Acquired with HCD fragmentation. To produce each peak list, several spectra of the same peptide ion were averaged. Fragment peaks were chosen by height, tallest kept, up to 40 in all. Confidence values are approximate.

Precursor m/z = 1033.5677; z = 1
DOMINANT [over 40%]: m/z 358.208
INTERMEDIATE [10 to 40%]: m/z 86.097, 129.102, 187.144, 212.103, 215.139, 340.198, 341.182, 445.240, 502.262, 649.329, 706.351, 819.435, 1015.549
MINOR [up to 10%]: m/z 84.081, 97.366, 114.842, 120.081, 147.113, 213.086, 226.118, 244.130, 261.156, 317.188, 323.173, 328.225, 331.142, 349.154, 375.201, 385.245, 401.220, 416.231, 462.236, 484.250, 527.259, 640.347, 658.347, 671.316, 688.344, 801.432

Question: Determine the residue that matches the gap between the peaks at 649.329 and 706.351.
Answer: The match is glycine (G): gap 57.022, residue mass 57.021.

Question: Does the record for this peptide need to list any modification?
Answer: None.

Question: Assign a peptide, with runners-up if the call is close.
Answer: TIIGFGSPNK
Confidence: very strong, 99%

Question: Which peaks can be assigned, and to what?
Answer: 358.208: y3, 706.351: y7, 215.139: b2, 502.262: y5, 445.240: y4, 819.435: y8, 212.103: int. PN, 86.097: immonium L/I, 649.329: y6, 187.144: a2, 129.102: y1-18, 340.198: y3-18, 1015.549: prec-18, 261.156: y2, 385.245: b4, 484.250: y5-18, 120.081: immonium F, 147.113: y1, 328.225: b3, 688.344: y7-18, 349.154: int. GFGS, 375.201: int. IGFG, 801.432: y8-18, 84.081: immonium K-17

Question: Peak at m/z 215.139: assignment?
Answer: Ion: b2. m/z: 215.139. Corresponds to the first 2 residues (TI), charge 1+.

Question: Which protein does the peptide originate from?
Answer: Transketolase 1 (tktA, P27302), residues 245 to 254.

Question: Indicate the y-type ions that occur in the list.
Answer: y1, y2, y3, y4, y5, y6, y7 and y8.